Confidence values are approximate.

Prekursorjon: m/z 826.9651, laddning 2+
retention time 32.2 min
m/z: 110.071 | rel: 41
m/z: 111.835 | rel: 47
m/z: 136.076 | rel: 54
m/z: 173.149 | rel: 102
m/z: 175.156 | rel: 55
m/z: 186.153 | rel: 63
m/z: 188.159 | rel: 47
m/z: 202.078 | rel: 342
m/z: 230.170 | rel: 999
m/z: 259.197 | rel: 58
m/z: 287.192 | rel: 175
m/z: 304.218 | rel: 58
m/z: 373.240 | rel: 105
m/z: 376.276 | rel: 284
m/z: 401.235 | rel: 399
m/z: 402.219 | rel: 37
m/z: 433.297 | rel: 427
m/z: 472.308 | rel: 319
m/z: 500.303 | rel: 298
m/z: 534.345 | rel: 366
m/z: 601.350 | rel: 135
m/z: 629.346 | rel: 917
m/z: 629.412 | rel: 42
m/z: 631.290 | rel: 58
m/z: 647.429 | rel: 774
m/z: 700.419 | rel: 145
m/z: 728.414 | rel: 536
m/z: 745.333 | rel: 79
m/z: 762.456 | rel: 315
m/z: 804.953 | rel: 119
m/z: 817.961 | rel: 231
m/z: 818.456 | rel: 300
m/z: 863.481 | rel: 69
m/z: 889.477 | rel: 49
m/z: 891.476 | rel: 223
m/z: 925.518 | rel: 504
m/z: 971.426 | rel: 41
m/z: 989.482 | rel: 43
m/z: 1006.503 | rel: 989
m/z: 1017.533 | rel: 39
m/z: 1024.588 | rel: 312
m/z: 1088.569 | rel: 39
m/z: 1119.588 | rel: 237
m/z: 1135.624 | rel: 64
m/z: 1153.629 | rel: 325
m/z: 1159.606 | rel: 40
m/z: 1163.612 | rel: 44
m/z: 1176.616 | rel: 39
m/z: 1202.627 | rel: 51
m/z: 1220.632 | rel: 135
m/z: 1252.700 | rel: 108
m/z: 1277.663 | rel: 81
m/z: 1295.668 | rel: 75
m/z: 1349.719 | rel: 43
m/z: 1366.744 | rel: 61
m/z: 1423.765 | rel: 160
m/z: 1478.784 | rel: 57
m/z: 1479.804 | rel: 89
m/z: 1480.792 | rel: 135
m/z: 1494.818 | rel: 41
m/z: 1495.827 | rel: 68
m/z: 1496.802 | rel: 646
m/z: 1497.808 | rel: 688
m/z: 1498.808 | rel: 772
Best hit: (tmt)-GNVEVYDLTGK(tmt)
Probability: 99%
Theoretical neutral mass: 1651.9187 Da | Explained intensity: 71% | Bonds covered: 10 of 10 | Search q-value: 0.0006 | Neutral mass: 1651.916 Da | Order not shown by the fragments: none
Fragment annotation:
m/z: 110.071 | rel: 41 | ann: ?
m/z: 111.835 | rel: 47 | ann: ?
m/z: 136.076 | rel: 54 | ann: immonium Y
m/z: 173.149 | rel: 102 | ann: ?
m/z: 175.156 | rel: 55 | ann: ?
m/z: 186.153 | rel: 63 | ann: ?
m/z: 188.159 | rel: 47 | ann: ?
m/z: 202.078 | rel: 342 | ann: ?
m/z: 230.170 | rel: 999 | ann: intact tag
m/z: 259.197 | rel: 58 | ann: a1
m/z: 287.192 | rel: 175 | ann: b1
m/z: 304.218 | rel: 58 | ann: ?
m/z: 373.240 | rel: 105 | ann: a2
m/z: 376.276 | rel: 284 | ann: y1
m/z: 401.235 | rel: 399 | ann: b2
m/z: 402.219 | rel: 37 | ann: ?
m/z: 433.297 | rel: 427 | ann: y2
m/z: 472.308 | rel: 319 | ann: a3
m/z: 500.303 | rel: 298 | ann: b3
m/z: 534.345 | rel: 366 | ann: y3
m/z: 601.350 | rel: 135 | ann: a4
m/z: 629.346 | rel: 917 | ann: b4
m/z: 629.412 | rel: 42 | ann: y4-H2O
m/z: 631.290 | rel: 58 | ann: ?
m/z: 647.429 | rel: 774 | ann: y4
m/z: 700.419 | rel: 145 | ann: a5
m/z: 728.414 | rel: 536 | ann: b5
m/z: 745.333 | rel: 79 | ann: ?
m/z: 762.456 | rel: 315 | ann: y5
m/z: 804.953 | rel: 119 | ann: ?
m/z: 817.961 | rel: 231 | ann: prec-H2O++
m/z: 818.456 | rel: 300 | ann: prec-NH3++
m/z: 863.481 | rel: 69 | ann: a6
m/z: 889.477 | rel: 49 | ann: ?
m/z: 891.476 | rel: 223 | ann: b6
m/z: 925.518 | rel: 504 | ann: y6
m/z: 971.426 | rel: 41 | ann: ?
m/z: 989.482 | rel: 43 | ann: b7-NH3
m/z: 1006.503 | rel: 989 | ann: b7
m/z: 1017.533 | rel: 39 | ann: ?
m/z: 1024.588 | rel: 312 | ann: y7
m/z: 1088.569 | rel: 39 | ann: ?
m/z: 1119.588 | rel: 237 | ann: b8
m/z: 1135.624 | rel: 64 | ann: y8-H2O
m/z: 1153.629 | rel: 325 | ann: y8
m/z: 1159.606 | rel: 40 | ann: ?
m/z: 1163.612 | rel: 44 | ann: ?
m/z: 1176.616 | rel: 39 | ann: ?
m/z: 1202.627 | rel: 51 | ann: b9-H2O
m/z: 1220.632 | rel: 135 | ann: b9
m/z: 1252.700 | rel: 108 | ann: y9
m/z: 1277.663 | rel: 81 | ann: b10
m/z: 1295.668 | rel: 75 | ann: ?
m/z: 1349.719 | rel: 43 | ann: y10-NH3
m/z: 1366.744 | rel: 61 | ann: y10
m/z: 1423.765 | rel: 160 | ann: ?
m/z: 1478.784 | rel: 57 | ann: ?
m/z: 1479.804 | rel: 89 | ann: ?
m/z: 1480.792 | rel: 135 | ann: ?
m/z: 1494.818 | rel: 41 | ann: ?
m/z: 1495.827 | rel: 68 | ann: ?
m/z: 1496.802 | rel: 646 | ann: ?
m/z: 1497.808 | rel: 688 | ann: ?
m/z: 1498.808 | rel: 772 | ann: ?

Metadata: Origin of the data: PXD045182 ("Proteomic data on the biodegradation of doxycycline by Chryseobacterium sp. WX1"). The sample was prepared from Chryseobacterium sp. P567. Conditions of this sample: strain: WX1; material: cells; time: 24 h; medium: doxycycline degradation medium. Digestion enzyme: trypsin. Fragmentation was carried out by HCD, with Orbitrap Exploris 480 as the instrument.